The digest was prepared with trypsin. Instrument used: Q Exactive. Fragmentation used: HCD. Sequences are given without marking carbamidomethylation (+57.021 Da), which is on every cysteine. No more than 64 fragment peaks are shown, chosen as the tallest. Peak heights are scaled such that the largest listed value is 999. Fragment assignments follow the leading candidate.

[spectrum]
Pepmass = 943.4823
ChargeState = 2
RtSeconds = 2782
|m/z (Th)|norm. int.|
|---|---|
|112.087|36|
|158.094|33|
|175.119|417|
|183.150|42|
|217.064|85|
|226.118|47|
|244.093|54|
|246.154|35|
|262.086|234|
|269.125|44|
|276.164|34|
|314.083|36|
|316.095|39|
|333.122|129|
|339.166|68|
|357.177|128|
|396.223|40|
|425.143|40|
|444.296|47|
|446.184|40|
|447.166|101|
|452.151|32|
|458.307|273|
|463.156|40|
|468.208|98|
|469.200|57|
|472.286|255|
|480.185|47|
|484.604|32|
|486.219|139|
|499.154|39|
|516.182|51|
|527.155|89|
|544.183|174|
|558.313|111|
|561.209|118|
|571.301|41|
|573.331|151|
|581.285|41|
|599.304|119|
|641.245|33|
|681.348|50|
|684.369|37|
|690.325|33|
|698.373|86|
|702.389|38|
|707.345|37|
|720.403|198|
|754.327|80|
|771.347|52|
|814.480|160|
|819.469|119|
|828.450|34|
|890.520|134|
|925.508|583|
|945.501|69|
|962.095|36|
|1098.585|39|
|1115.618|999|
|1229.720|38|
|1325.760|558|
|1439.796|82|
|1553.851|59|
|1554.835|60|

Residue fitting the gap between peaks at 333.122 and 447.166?
The step is 114.044; asparagine (N) has residue mass 114.043 and matches it.

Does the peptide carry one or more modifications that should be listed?
Yes. The peptide carries the following: oxidation on M1.

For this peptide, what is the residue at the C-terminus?
R, arginine.

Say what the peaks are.
112.09 (imm. R-NH3) | 158.09 (y1-NH3) | 175.12 (y1) | 226.12 (int. PQ) | 262.09 (b2) | 269.13 (b3-CH4SO) | 276.16 (y2) | 316.10 (b3-NH3) | 333.12 (b3) | 396.22 (int. PQAV) | 447.17 (b4) | 472.29 (y4) | 544.18 (b5-NH3) | 558.31 (y10^2) | 561.21 (b5) | 573.33 (y5) | 702.39 (y6-H2O) | 707.35 (b7-CH4SO) | 720.40 (y6) | 754.33 (b7-NH3) | 771.35 (b7) | 819.47 (y7) | 890.52 (y8) | 1098.59 (y10-NH3) | 1115.62 (y10) | 1325.76 (y12) | 1439.80 (y13) | 1553.85 (y14)

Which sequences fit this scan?
* M(+15.99)NANNPLPQAVFTPVTR (99%)

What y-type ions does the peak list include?
y1, y2, y4, y5, y6, y7, y8, y10, y12, y13 and y14.

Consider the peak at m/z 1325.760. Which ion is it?
m/z 1325.760 is assigned as y12, that is, the last 12 residues (PLPQAVFTPVTR), charge 1+.

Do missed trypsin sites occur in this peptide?
None.

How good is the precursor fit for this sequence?
The m/z should be 943.4831 in theory, so the error is -0.8 ppm.